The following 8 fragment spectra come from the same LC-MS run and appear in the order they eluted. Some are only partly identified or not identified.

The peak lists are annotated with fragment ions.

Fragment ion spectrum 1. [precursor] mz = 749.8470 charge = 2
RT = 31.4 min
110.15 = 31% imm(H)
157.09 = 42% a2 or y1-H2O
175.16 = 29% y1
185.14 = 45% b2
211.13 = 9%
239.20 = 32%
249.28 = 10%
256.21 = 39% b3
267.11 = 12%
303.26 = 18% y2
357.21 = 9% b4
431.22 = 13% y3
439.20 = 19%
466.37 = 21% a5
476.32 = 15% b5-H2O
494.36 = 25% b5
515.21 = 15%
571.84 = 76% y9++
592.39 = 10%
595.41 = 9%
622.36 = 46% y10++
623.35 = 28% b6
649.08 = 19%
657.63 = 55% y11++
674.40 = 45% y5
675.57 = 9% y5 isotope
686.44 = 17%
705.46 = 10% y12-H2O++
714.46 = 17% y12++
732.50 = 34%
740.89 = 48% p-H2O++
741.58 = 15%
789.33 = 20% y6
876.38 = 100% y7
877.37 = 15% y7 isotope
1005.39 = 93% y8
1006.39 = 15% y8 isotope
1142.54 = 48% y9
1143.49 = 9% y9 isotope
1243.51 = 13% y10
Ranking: {"ALATHESDNQ(deam)QQR": "60%", "ALATHESDN(deam)QQQR": "25%", "ALATHESDNQQ(deam)QR": "10%"}
The peaks do not settle the modification site.
Neutral mass: 1497.679 Da

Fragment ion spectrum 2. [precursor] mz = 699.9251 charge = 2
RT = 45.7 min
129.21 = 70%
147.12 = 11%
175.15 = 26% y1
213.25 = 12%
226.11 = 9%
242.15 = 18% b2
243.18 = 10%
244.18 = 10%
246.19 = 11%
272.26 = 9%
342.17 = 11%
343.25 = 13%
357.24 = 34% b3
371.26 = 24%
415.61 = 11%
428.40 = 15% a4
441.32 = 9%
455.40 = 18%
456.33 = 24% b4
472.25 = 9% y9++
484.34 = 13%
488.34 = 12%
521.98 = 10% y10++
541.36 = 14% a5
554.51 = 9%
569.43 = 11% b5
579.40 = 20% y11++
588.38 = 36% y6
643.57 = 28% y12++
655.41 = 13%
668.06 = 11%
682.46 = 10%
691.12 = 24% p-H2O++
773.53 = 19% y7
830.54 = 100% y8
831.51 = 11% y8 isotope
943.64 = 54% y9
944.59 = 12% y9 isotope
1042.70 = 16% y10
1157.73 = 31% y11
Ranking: {"IKDVIGK(cam)GGSVIR": "75%"}
Neutral mass: 1397.836 Da

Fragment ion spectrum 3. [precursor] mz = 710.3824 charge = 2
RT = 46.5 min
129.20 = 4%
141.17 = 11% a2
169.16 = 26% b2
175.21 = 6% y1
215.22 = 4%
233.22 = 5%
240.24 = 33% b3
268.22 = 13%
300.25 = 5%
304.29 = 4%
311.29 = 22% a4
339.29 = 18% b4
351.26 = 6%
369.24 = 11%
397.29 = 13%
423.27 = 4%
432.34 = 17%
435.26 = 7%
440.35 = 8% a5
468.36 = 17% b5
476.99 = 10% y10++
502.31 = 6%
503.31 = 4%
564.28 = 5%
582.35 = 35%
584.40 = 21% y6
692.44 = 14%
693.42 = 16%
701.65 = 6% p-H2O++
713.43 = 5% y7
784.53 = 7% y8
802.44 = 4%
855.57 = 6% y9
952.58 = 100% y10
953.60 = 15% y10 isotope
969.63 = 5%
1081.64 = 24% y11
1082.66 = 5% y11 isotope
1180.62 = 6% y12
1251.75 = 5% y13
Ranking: {"APAVEPAAQ(deam)PALGAR": "98%"}
Mods: deamidation on Q9
Precursor error: -1.1 ppm
Neutral mass: 1418.750 Da
Residues the ladder does not order: A1-P2, P10-A14

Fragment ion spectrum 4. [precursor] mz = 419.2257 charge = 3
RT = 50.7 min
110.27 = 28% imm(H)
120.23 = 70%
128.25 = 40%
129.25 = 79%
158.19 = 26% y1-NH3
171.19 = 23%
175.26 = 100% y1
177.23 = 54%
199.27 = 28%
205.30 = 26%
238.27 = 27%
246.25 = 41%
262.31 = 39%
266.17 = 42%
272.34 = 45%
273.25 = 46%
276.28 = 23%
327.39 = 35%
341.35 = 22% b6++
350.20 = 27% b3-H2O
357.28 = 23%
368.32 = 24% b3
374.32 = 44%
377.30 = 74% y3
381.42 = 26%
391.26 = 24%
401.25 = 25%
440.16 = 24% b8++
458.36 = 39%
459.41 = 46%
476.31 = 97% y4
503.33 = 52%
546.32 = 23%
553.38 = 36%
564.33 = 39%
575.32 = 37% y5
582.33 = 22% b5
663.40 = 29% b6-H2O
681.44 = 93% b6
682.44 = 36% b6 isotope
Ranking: {"(ac)-TSHITVVVSDR": "75%"}
Neutral mass: 1254.655 Da

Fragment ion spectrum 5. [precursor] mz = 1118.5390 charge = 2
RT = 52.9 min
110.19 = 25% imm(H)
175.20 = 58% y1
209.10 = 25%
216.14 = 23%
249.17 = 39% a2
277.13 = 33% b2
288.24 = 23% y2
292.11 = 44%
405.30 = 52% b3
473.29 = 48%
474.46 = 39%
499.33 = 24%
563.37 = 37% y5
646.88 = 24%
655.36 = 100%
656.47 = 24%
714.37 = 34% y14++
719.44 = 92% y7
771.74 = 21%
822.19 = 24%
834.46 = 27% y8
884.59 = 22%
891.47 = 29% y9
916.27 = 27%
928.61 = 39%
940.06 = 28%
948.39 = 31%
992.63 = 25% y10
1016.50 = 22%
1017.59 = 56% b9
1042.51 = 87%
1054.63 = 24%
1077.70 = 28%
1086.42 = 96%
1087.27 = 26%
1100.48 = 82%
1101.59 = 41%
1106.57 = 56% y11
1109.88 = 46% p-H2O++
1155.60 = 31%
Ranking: {"IYQSTTN(deam)AHINTGDGVGM(ox)AIR": "45%", "IYQSTTN(deam)AHINTGDGVGM(ox)ALR": "45%"}
Leucine and isoleucine cannot be told apart here.
Neutral mass: 2235.063 Da

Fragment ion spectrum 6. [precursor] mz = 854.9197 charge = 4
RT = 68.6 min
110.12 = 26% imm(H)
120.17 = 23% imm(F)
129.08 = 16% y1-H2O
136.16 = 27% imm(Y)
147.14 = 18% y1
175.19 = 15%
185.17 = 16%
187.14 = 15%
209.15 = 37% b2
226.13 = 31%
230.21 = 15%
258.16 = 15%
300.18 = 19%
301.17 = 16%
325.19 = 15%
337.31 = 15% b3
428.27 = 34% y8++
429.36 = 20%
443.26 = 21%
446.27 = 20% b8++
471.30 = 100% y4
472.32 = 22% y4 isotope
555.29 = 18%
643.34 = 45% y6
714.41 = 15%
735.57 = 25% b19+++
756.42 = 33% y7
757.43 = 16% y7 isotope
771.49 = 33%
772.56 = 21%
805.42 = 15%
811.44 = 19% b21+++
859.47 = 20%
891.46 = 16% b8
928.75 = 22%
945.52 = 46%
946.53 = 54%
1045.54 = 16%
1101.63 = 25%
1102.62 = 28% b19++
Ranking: {"HAKPEEQAPQYSHIHFTSDLDEVLGDPQVK with an M+1 precursor": "90%"}
Mods: none
Neutral mass: 3415.650 Da (M+1 peak)
Residues the ladder does not order: H1-A2, P4-A8, P9-D19, L20-D21, G25-D26, P27-V29

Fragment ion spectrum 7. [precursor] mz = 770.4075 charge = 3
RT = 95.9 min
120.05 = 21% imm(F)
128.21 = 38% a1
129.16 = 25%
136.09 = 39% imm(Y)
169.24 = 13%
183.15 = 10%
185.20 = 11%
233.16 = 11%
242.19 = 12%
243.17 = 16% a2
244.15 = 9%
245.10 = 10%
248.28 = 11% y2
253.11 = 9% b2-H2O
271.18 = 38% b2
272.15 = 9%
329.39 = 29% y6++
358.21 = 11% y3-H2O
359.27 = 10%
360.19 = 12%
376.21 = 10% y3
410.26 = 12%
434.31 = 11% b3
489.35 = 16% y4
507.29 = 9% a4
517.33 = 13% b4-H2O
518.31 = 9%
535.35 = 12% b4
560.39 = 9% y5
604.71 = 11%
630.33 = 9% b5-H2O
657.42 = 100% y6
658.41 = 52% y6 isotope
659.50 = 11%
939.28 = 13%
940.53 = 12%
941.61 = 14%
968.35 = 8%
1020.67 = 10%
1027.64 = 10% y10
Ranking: {"(ac)-LDYTLKPM(ox)DFSGIIPALQTK": "90%"}
Mods: acetylation on the N-terminus and oxidation on M8
Precursor error: -0.8 ppm
Neutral mass: 2308.201 Da
Residues the ladder does not order: L1-D2, L5-F10, S11-I14, T19-K20

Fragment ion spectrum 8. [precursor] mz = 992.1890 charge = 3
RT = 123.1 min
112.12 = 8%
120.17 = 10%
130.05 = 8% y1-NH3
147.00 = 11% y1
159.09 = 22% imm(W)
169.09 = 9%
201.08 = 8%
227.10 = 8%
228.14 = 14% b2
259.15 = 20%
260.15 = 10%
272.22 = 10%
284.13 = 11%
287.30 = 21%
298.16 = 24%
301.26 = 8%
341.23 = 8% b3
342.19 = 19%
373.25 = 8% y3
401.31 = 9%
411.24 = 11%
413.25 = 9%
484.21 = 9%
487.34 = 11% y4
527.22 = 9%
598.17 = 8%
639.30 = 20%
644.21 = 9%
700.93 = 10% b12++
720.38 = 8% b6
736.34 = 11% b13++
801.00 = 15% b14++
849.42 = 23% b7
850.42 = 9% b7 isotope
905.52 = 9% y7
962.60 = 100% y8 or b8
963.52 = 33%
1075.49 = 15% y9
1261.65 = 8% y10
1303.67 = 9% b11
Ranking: {"INILEHEIPEDPAEIWLGSW(diox)INLLK": "85%"}
Mods: dioxidation on W20
Precursor error: -1.2 ppm
Neutral mass: 2973.545 Da
Residues the ladder does not order: I1-N2, L4-H6, I8-D11, L17-G18, S19-I21

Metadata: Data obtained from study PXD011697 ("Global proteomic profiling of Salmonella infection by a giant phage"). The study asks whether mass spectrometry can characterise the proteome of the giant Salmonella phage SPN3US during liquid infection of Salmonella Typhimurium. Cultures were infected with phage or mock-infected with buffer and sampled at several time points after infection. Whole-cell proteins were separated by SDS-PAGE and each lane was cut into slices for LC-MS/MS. The sample: organism: Salmonella enterica serovar Typhimurium; material: cells; medium: M9CA medium with glucose. Proteins were cut into peptides with trypsin. These spectra were measured on Orbitrap Fusion Lumos. Low-resolution MS/MS; allow 0.5 m/z on fragment masses.